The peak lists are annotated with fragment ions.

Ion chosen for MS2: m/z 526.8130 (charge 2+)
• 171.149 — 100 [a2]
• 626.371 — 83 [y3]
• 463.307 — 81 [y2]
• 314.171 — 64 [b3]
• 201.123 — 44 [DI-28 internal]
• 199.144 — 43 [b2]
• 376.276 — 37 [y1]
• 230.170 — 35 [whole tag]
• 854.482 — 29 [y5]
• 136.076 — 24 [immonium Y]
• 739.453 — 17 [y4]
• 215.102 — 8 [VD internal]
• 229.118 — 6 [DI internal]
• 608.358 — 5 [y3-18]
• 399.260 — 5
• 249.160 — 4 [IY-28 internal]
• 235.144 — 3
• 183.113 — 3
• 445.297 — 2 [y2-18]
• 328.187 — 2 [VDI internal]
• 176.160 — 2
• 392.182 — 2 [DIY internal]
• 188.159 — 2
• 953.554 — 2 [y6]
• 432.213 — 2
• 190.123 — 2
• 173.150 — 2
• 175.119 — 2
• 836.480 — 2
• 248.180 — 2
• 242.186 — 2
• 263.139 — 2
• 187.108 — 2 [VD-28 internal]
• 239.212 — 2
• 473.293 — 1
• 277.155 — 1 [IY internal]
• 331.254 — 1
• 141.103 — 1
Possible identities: {"VVDIYSK(tmt)": "99%"}
Mods: a TMT 6/10/11-plex tag on K7 | Mass error: -0.2 ppm | Order taken from the database: none

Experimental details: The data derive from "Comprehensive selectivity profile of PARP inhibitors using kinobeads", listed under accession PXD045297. The origin of the sample is Homo sapiens. The protease used was trypsin.